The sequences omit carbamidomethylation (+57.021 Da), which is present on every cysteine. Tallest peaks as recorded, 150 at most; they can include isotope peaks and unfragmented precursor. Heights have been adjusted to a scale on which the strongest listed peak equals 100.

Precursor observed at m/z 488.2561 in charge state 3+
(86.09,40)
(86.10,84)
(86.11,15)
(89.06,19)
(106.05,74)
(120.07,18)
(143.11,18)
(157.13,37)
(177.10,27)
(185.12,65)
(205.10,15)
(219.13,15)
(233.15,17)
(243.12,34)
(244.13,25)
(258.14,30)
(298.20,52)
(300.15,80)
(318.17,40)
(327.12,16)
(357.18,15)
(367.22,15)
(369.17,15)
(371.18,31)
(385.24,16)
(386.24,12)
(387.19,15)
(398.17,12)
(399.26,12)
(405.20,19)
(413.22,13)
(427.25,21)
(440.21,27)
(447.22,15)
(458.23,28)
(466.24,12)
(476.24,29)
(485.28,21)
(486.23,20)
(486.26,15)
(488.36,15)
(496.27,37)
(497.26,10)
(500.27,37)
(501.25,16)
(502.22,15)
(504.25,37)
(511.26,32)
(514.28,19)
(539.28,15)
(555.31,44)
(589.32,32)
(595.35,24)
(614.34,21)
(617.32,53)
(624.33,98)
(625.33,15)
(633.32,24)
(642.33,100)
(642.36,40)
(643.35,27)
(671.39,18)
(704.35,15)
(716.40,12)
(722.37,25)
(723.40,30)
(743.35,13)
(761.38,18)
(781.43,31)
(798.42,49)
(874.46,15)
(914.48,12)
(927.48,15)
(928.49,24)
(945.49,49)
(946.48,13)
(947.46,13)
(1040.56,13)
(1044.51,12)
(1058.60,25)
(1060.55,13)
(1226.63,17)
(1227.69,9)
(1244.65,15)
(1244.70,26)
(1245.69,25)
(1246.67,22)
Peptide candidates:
* ALLEQSVGFLEGLS, probability 99%
Mods: none; Precursor mass error: -17.1 ppm; Intensity explained: 30%; Bond coverage: 8 of 13; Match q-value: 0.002
Assignments:
86.10	immonium L/I
219.13	y2
244.13	internal SVG
387.19	y4-H2O
405.20	y4
427.25	b4
447.22	internal GFLE
500.27	y5-H2O
555.31	b5
624.33	b6-H2O
625.33	b6-H2O M+1
642.36	b6
704.35	y7-H2O
722.37	y7
723.40	b7-H2O
798.42	b8
927.48	b9-H2O
928.49	b9-NH3
945.49	b9
1040.56	b10-H2O
1058.60	b10
1226.63	b12-H2O
1244.65	b12

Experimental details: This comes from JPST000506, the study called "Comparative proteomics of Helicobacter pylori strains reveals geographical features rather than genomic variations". Recorded for this sample: organism: Helicobacter pylori. Enzyme used for proteolysis: trypsin.